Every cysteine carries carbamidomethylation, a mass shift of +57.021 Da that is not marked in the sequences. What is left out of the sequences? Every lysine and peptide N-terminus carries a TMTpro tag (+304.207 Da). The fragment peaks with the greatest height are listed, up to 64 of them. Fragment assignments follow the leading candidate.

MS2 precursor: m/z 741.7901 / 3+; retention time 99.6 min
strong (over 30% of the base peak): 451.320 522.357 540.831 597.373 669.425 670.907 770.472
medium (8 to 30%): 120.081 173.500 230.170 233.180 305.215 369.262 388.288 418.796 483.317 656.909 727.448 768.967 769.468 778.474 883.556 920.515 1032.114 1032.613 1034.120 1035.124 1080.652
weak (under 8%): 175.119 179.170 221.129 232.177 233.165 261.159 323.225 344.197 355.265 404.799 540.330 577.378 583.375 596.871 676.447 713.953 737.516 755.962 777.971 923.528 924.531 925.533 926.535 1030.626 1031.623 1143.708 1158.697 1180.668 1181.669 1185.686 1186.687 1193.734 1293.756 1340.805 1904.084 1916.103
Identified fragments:
| m/z | ion |
|---|---|
| 540.831 | b4 2+ |
| 451.320 | y1 |
| 670.907 | b6 2+ |
| 597.373 | b5 2+ |
| 522.357 | y2 |
| 669.425 | y3 |
| 770.472 | y4 |
| 769.468 | b8-H2O 2+ M+1 |
| 305.215 | whole tag |
| 727.448 | b7 2+ |
| 768.967 | b8-H2O 2+ |
| 120.081 | imm(F) |
| 369.262 | b1 2+ |
| 1080.652 | b4 |
| 883.556 | y5 |
| 418.796 | b2 2+ |
| 483.317 | b3 2+ |
| 1031.623 | y6 M+1 |
| 1030.626 | y6 |
| 1193.734 | b5 |
| 737.516 | b1 |
| 1340.805 | b6 |
| 1143.708 | y7 |
| 777.971 | b8 2+ |
| 261.159 | internal LF |
| 233.165 | internal LF-CO |
Putative peptide: KVEDLFLTFAK
Match confidence: high
Modified residues: only the fixed ones
Elemental formula: C87[13C]21H174N16[15N]6O26
Monoisotopic mass: 2222.3496 Da
Precursor mass error: -0.5 ppm
Share of listed intensity explained: 67%
Backbone bonds with an ion: 10 of 10
Precursor neutral mass: 2222.348 Da
Stretches of unproven order: none

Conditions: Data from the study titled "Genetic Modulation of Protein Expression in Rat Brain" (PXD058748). Organism(s): Rattus norvegicus. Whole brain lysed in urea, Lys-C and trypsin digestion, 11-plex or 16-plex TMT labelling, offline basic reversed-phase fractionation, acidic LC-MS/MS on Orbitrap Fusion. The peptides come from proteins digested with trypsin. Instrument and fragmentation method: Orbitrap Fusion, HCD.